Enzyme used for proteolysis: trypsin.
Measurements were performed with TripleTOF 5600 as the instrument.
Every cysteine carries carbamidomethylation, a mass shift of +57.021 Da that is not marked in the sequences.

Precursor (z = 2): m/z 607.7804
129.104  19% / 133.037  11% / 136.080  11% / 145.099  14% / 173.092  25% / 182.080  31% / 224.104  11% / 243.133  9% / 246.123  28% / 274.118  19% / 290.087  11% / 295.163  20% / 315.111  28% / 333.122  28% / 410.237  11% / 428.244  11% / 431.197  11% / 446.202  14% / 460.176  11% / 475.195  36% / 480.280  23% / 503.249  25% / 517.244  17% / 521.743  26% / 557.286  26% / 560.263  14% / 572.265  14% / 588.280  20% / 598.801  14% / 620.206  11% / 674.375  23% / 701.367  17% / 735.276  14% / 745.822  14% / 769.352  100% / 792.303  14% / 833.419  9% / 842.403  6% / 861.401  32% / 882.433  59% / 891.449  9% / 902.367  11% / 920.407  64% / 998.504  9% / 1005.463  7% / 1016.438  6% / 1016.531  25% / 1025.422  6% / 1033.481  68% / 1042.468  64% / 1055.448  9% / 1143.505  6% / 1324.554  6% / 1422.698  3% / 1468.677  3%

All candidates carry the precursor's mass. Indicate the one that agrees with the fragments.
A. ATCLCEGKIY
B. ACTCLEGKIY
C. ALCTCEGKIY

A fits best.

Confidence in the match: 0.99
Peak labels:
mz,ion
182.08,y(1)
295.16,y(2)
480.28,y(4)
769.35,y(6)
882.43,y(7)
1042.47,y(8)
521.74,y(8)^2
1143.51,y(9)
572.27,y(9)^2
173.09,b(2)
333.12,b(3)
446.20,b(4)
735.28,b(6)
792.30,b(7)
920.41,b(8)
1033.48,b(9)
517.24,b(9)^2
315.11,b(3)-H2O
1016.44,b(9)-NH3
145.10,a(2)
475.20,internal CEGK